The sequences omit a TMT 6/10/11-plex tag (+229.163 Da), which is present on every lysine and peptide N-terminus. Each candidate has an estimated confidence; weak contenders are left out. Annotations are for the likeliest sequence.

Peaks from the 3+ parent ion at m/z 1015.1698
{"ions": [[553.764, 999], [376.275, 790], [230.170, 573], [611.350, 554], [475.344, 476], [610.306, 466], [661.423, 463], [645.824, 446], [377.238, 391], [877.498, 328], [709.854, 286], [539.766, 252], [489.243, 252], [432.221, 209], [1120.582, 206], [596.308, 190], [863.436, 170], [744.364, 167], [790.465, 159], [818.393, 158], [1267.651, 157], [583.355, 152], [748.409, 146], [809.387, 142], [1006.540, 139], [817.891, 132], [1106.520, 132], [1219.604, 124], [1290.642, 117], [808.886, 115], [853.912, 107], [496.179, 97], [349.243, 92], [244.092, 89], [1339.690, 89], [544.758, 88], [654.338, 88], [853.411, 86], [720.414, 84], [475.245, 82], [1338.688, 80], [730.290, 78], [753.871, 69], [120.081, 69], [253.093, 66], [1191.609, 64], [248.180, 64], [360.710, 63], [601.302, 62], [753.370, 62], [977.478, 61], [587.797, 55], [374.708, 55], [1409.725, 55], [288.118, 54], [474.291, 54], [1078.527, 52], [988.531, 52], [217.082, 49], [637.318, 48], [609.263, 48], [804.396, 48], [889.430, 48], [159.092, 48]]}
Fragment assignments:
  120.08 immonium F
  159.09 immonium W
  217.08 internal SE
  230.17 cleaved tag
  244.09 internal NE
  253.09 internal HD
  288.12 internal SEA
  349.24 a1
  374.71 b4(2+)
  376.28 y1
  377.24 b1
  432.22 b5(2+)
  474.29 b2
  475.34 y2
  489.24 b6(2+)
  496.18 internal HDNE
  544.76 b7-H2O(2+)
  553.76 b7(2+)
  583.36 a3
  601.30 b8-H2O(2+)
  610.31 b8(2+)
  611.35 b3
  637.32 b9-NH3(2+)
  645.82 b9(2+)
  661.42 y3
  709.85 b10(2+)
  720.41 a4
  730.29 internal PHHDNE
  744.36 b11-H2O(2+)
  748.41 b4
  753.37 b11(2+)
  753.87 b11(2+) M+1
  790.47 y4
  804.40 y12-H2O(2+)
  808.89 b12-H2O(2+)
  809.39 b12-H2O(2+) M+1
  817.89 b12(2+)
  818.39 b12(2+) M+1
  853.41 b13(2+)
  853.91 b13(2+) M+1
  863.44 b5
  877.50 y5
  977.48 b6
  988.53 y6-H2O
  1006.54 y6
  1078.53 a7
  1106.52 b7
  1120.58 y7
  1191.61 a8
  1219.60 b8
  1267.65 y8
  1290.64 b9
  1338.69 y9
  1339.69 y9 M+1
  1409.73 y10
Likeliest peptide: FPHHDNELAQSEAAFNESEWVK, confident
Elemental formula: C131[13C]8H201N33[15N]2O42
Mass error: -0.1 ppm
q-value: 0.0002
Protein: Cysteine--tRNA ligase, cytoplasmic (CysRS, Q7KN90)
Precursor neutral mass: 3042.488 Da
Order not shown by the fragments: none

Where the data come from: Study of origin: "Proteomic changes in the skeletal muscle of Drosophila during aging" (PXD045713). The sample under study is from Drosophila melanogaster. Sample details: run type: fraction series; strain: w1118; material: thorax (skeletal muscle), male; mixed conditions: age 1 week and 8 weeks; fraction: 12. Digestion of the proteins employed trypsin. Fragmentation: HCD; instrument: Orbitrap Fusion.